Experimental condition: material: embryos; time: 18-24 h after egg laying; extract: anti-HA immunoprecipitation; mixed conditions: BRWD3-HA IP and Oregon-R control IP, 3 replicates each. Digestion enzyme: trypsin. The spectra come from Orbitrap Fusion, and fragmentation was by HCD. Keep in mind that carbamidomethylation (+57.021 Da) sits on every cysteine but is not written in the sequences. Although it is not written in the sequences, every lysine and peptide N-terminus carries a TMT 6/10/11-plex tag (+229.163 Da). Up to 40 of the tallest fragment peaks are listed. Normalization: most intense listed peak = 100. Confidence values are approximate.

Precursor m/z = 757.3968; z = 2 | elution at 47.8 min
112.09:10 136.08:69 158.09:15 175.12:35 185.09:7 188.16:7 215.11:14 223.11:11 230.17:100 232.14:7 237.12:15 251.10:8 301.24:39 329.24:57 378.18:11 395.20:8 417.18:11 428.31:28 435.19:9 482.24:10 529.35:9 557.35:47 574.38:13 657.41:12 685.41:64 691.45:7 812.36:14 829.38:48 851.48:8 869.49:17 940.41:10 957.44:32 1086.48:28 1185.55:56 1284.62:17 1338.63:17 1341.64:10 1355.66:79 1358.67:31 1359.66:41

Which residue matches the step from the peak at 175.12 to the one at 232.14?
With a residue mass of 57.02, glycine (G) matches the gap of 57.02.

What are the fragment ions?
112.09 immonium R-NH3, 136.08 immonium Y, 158.09 y1-NH3, 175.12 y1, 185.09 int PS, 215.11 y2-NH3, 223.11 int SY-CO, 230.17 cleaved tag, 232.14 y2, 251.10 int SY, 301.24 a1, 329.24 b1, 378.18 y3-NH3, 395.20 y3, 428.31 b2, 435.19 int PSYS, 482.24 y4, 529.35 a3, 557.35 b3, 657.41 a4, 685.41 b4, 812.36 y7-NH3, 829.38 y7, 851.48 b6-H2O, 869.49 b6, 940.41 y8-NH3, 957.44 y8, 1086.48 y9, 1185.55 y10

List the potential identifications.
VVEQPSYSYGR (confidence 99%)

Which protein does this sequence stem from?
LD43171p (Dmel\CG32564, Q8IR01), residues 123 to 133.

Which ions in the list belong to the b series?
b1, b2, b3, b4 and b6.

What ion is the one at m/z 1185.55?
The m/z 1185.55 peak is y10, meaning the last 10 residues (VEQPSYSYGR), charge 1+.